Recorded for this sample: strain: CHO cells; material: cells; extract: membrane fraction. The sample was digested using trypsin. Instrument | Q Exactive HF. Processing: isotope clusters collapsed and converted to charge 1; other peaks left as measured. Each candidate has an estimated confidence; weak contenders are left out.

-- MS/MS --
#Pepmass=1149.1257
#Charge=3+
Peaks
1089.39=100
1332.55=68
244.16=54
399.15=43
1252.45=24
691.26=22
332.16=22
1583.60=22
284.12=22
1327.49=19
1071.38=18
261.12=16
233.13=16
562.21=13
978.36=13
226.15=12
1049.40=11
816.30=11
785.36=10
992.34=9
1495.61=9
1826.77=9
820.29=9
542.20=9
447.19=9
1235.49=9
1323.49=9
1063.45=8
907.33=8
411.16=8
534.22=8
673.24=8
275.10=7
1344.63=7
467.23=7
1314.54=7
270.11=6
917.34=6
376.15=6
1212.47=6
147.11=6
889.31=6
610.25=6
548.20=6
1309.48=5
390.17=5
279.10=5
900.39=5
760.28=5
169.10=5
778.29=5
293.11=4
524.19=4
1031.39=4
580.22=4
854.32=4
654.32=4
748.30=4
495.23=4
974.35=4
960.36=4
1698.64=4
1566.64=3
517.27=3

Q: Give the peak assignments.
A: 147.11 = y1+; 226.15 = y2-H2O+; 244.16 = y2+; 270.11 = int. PGD; 275.10 = b2-H2O+; 284.12 = int. PAD; 293.11 = b2+; 332.16 = int. YPA; 376.15 = int. YDP; 390.17 = b3+; 399.15 = int. PADD; 411.16 = int. HTGD; 447.19 = int. YPAD; 495.23 = int. PYAY; 517.27 = y5+; 548.20 = int. PGDYD; 562.21 = int. PADDY; 654.32 = y6+; 673.24 = b6-H2O+; 691.26 = b6+; 748.30 = y13++; 785.36 = y7+; 854.32 = b7+; 900.39 = y8+; 1063.45 = y9+; 1235.49 = y11+; 1252.45 = b11-H2O+; 1314.54 = y12-H2O+; 1323.49 = b12-H2O+; 1332.55 = y12+; 1495.61 = y13+; 1566.64 = y14+; 1698.64 = b15-H2O+; 1826.77 = y16+

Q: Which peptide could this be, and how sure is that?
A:
1. (ac)-SYPADDYESEAAYDPYAYPGDYDMHTGDPK: 0.99

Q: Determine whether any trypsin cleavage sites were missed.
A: Zero missed sites.

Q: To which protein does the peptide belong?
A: Eukaryotic translation initiation factor 3 subunit L (EIF3L, G3I505), residues 2 to 31.